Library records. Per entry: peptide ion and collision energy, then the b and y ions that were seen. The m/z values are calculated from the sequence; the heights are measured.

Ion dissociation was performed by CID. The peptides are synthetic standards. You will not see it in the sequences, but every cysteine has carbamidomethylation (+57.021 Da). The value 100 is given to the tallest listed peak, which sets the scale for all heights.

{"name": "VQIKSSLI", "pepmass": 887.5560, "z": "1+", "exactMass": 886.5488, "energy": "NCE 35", "data": [[341.218,10,"b3"],[469.313,4,"b4"],[547.345,18,"y5"],[556.345,15,"b5"],[643.377,15,"b6"],[660.429,24,"y6"],[756.461,100,"b7"]]}

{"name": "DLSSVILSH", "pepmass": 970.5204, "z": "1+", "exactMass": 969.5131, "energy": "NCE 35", "data": [[316.150,7,"b3"],[356.193,49,"y3"],[403.182,6,"b4"],[469.277,56,"y4"],[502.251,41,"b5"],[568.345,17,"y5"],[615.335,100,"b6"],[655.377,25,"y6"],[728.419,75,"b7"],[742.409,33,"y7"],[815.451,69,"b8"],[855.493,63,"y8"]]}

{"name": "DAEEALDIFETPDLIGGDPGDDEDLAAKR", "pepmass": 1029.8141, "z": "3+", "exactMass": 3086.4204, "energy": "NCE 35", "data": [[401.725,1,"y7^2"],[445.288,3,"y4"],[516.194,5,"b5"],[516.751,1,"y9^2"],[558.372,4,"y5"],[593.789,23,"y11^2"],[629.278,8,"b6"],[651.302,2,"y12^2"],[673.399,2,"y6"],[679.813,3,"y13^2"],[708.323,20,"y14^2"],[744.305,12,"b7"],[764.866,4,"y15^2"],[802.442,4,"y7"],[821.408,5,"y16^2"],[857.389,23,"b8"],[878.921,3,"y17^2"],[917.469,8,"y8"],[927.447,45,"y18^2"],[977.971,46,"y19^2"],[1004.457,18,"b9"],[1042.493,4,"y20^2"],[1089.517,3,"y10"],[1116.027,100,"y21^2"],[1133.500,9,"b10"],[1172.569,24,"y22^2"],[1186.570,20,"y11"],[1230.082,58,"y23^2"],[1234.547,11,"b11"],[1286.624,33,"y24^2"],[1301.597,4,"y12"],[1331.600,2,"b12"],[1358.618,2,"y13"],[1386.664,10,"y26^2"],[1415.640,3,"y14"],[1451.185,1,"y27^2"],[1457.162,2,"b28^2"],[1486.704,1,"y28^2"],[1559.711,1,"b14"],[1672.795,5,"b15"],[1901.865,2,"b18"]]}

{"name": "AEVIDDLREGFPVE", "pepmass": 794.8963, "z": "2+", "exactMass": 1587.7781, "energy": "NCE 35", "data": [[300.155,3,"b3"],[344.182,43,"y3"],[413.239,2,"b4"],[456.743,7,"b8^2"],[491.250,12,"y4"],[528.266,2,"b5"],[548.271,2,"y5"],[549.775,2,"b10^2"],[623.309,5,"b11^2"],[643.293,4,"b6"],[645.322,3,"y11^2"],[671.836,18,"b12^2"],[677.314,7,"y6"],[694.856,4,"y12^2"],[721.370,17,"b13^2"],[756.377,7,"b7"],[759.378,2,"y13^2"],[833.415,9,"y7"],[912.479,12,"b8"],[946.499,4,"y8"],[1041.521,7,"b9"],[1061.526,5,"y9"],[1098.543,16,"b10"],[1176.553,8,"y10"],[1245.611,100,"b11"],[1289.637,3,"y11"],[1342.664,3,"b12"]]}

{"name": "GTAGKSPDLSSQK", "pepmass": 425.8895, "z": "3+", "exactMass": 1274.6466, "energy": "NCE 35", "data": [[159.076,11,"b2"],[225.121,2,"y4^2"],[281.663,3,"y5^2"],[357.674,3,"b8^2"],[362.203,3,"y3"],[387.703,5,"y7^2"],[414.217,36,"b9^2"],[415.230,44,"b5"],[449.235,10,"y4"],[457.733,2,"b10^2"],[495.267,1,"y9^2"],[501.249,2,"b11^2"],[523.777,25,"y10^2"],[559.296,100,"y11^2"],[562.320,4,"y5"],[565.278,2,"b12^2"],[714.342,2,"b8"]]}

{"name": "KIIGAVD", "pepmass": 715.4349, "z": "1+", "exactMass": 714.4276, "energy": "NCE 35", "data": [[233.113,1,"y2"],[242.186,6,"b2"],[355.270,8,"b3"],[412.292,4,"b4"],[474.256,14,"y5"],[483.329,34,"b5"],[582.397,100,"b6"],[587.340,6,"y6"]]}

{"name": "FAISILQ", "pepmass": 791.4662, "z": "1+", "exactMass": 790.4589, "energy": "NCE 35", "data": [[260.160,4,"y2"],[373.245,11,"y3"],[419.229,19,"b4"],[460.277,12,"y4"],[532.313,75,"b5"],[573.361,12,"y5"],[644.398,9,"y6"],[645.397,100,"b6"]]}

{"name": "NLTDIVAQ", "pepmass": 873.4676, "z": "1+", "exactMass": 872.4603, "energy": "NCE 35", "data": [[317.182,2,"y3"],[329.182,1,"b3"],[430.266,2,"y4"],[444.209,13,"b4"],[545.293,3,"y5"],[557.293,40,"b5"],[646.341,6,"y6"],[656.361,100,"b6"],[727.398,66,"b7"],[759.425,1,"y7"]]}

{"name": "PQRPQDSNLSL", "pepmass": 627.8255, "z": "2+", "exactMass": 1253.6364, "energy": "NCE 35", "data": [[219.134,5,"y2"],[226.119,5,"b2"],[332.218,2,"y3"],[382.220,21,"b3"],[405.199,2,"b7^2"],[446.261,1,"y4"],[462.220,26,"b8^2"],[479.272,1,"b4"],[515.270,2,"y9^2"],[518.762,100,"b9^2"],[533.293,4,"y5"],[562.278,92,"b10^2"],[607.331,7,"b5"],[722.358,20,"b6"],[809.390,5,"b7"],[873.431,15,"y8"],[923.433,9,"b8"],[1029.532,5,"y9"],[1036.517,14,"b9"]]}

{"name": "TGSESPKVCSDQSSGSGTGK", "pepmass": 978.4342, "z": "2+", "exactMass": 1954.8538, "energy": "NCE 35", "data": [[305.182,2,"y3"],[362.203,7,"y4"],[449.235,11,"y5"],[462.183,5,"b5"],[506.257,14,"y6"],[593.289,16,"y7"],[680.321,16,"y8"],[687.331,8,"b7"],[699.320,8,"y14^2"],[747.846,38,"y15^2"],[786.399,31,"b8"],[791.362,100,"y16^2"],[797.836,1,"b16^2"],[808.380,53,"y9"],[855.884,2,"y17^2"],[876.871,3,"b18^2"],[899.400,19,"y18^2"],[905.381,10,"b19^2"],[923.406,15,"y10"],[946.430,22,"b9"],[1010.439,26,"y11"],[1033.462,4,"b10"],[1148.489,73,"b11"],[1170.469,87,"y12"],[1269.538,45,"y13"],[1276.547,13,"b12"],[1363.579,9,"b13"],[1397.633,6,"y14"],[1450.611,4,"b14"],[1494.685,33,"y15"],[1507.633,3,"b15"],[1581.717,7,"y16"],[1594.665,7,"b16"],[1651.686,4,"b17"],[1752.734,3,"b18"]]}

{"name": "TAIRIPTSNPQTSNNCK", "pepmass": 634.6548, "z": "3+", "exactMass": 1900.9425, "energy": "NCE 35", "data": [[307.143,3,"y2"],[326.711,3,"b6^2"],[377.235,3,"b7^2"],[421.186,10,"y3"],[442.277,4,"b4"],[474.714,100,"y8^2"],[477.772,24,"b9^2"],[526.298,9,"b10^2"],[531.735,6,"y9^2"],[535.229,19,"y4"],[555.361,17,"b5"],[575.251,7,"y10^2"],[590.328,33,"b11^2"],[622.261,29,"y5"],[625.775,23,"y11^2"],[640.852,3,"b12^2"],[674.302,17,"y12^2"],[684.367,7,"b13^2"],[723.309,37,"y6"],[730.844,4,"y13^2"],[741.389,6,"b14^2"],[753.462,9,"b7"],[798.410,7,"b15^2"],[808.894,7,"y14^2"],[840.494,7,"b8"],[851.368,9,"y7"],[865.436,27,"y15^2"],[878.426,10,"b16^2"],[948.420,20,"y8"],[954.537,74,"b9"]]}

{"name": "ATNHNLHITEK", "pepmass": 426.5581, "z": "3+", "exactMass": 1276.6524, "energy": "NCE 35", "data": [[147.113,9,"y1"],[173.092,7,"b2"],[314.177,9,"y5^2"],[370.719,4,"y6^2"],[377.203,15,"y3"],[394.694,38,"b7^2"],[451.236,13,"b8^2"],[490.287,29,"y4"],[496.270,31,"y8^2"],[501.759,9,"b9^2"],[538.237,4,"b5"],[553.291,100,"y9^2"],[566.281,51,"b10^2"],[603.815,22,"y10^2"],[627.346,7,"y5"],[651.321,5,"b6"],[740.430,2,"y6"],[788.380,4,"b7"],[854.473,4,"y7"]]}

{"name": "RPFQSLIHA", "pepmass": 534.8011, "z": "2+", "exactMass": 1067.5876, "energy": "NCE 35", "data": [[227.114,29,"y2"],[254.161,2,"b2"],[340.198,4,"y3"],[365.206,2,"b6^2"],[421.748,3,"b7^2"],[490.277,96,"b8^2"],[529.288,1,"b4"],[616.320,2,"b5"],[729.404,14,"b6"],[815.441,4,"y7"],[842.488,100,"b7"],[912.494,3,"y8"]]}

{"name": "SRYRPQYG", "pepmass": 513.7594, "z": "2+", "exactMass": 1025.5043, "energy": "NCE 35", "data": [[239.103,40,"y2"],[244.140,19,"b2"],[282.156,4,"b4^2"],[310.661,3,"y5^2"],[330.682,18,"b5^2"],[367.161,3,"y3"],[394.712,25,"b6^2"],[407.204,5,"b3"],[464.214,49,"y4"],[470.243,10,"y7^2"],[476.243,23,"b7^2"],[563.305,36,"b4"],[620.315,19,"y5"],[660.358,7,"b5"],[783.378,100,"y6"]]}